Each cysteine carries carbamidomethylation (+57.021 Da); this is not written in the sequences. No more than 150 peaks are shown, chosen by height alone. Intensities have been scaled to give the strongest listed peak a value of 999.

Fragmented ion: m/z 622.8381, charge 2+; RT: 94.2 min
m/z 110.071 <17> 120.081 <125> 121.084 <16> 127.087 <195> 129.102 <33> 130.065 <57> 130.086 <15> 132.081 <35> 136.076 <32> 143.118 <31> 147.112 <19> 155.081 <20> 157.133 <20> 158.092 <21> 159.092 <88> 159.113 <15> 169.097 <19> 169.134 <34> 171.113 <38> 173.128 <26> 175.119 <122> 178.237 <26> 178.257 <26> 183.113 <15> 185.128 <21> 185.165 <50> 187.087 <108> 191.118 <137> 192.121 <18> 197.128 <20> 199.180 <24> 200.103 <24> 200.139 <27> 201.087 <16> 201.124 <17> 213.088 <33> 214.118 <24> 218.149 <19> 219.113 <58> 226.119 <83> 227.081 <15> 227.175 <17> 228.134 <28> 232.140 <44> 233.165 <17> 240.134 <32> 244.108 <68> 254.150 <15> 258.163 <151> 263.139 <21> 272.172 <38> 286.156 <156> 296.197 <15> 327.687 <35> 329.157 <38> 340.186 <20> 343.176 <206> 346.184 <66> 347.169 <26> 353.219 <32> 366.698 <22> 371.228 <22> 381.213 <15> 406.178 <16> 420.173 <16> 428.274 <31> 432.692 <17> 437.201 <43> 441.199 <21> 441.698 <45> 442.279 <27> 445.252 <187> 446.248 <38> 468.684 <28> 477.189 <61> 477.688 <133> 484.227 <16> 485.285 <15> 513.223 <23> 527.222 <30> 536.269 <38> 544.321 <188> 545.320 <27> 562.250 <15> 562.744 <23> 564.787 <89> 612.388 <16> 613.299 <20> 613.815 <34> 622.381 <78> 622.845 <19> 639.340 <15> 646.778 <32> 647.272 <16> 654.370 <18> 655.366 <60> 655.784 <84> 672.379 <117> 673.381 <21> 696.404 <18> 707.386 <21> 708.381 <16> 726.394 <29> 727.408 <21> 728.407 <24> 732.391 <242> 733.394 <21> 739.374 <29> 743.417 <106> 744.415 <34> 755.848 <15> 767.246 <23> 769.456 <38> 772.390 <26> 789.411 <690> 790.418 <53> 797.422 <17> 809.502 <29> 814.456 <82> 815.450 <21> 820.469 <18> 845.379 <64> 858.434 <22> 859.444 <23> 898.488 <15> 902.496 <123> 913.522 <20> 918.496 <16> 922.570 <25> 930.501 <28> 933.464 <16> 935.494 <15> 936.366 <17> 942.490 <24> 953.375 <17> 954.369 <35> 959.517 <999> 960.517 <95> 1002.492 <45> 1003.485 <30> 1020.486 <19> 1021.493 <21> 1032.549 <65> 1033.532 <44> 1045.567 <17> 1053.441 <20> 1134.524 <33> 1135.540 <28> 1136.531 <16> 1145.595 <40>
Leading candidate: VWGIGPVVMMR
Assignment confidence: 99%
Elemental formula: C57H93N15O12S2 | Error: +3.8 ppm | Share of listed intensity explained: 47% | Bond coverage: 8 of 10 | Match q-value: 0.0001 | Measured neutral mass: 1243.662 Da | Residues the ladder does not order: P6-V7
Interpreted peaks: y1 (175.119), y3 (437.201), y4 (536.269), y6 (732.391), y6²⁺ (366.698), y7 (789.411), y8 (902.496), y9 (959.517), y10 (1145.595), b2 (286.156), b3 (343.176), y1-NH3 (158.092), y3-NH3 (420.173), y7-NH3 (772.390), y9-NH3 (942.490), y10-NH3²⁺ (564.787), a2 (258.163), internal-GP-CO (127.087), internal-GI-CO (143.118), internal-GP (155.081), internal-PV-CO (169.134), internal-GI (171.113), internal-PV (197.128), internal-GIG (228.134), internal-WG (244.108), internal-GPV (254.150), internal-PVV (296.197), internal-GPVV (353.219), imm. W (159.092), y6 iso1 (733.394), y7 iso1 (790.418), y9 iso1 (960.517)

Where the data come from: This one is from Moorella thermoacetica ATCC 39073. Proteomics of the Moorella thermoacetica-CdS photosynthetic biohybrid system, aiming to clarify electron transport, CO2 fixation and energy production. The sample: strain: ATCC 39073. Cleaved with trypsin. Mass spectrometer Orbitrap Fusion Lumos, fragmentation HCD.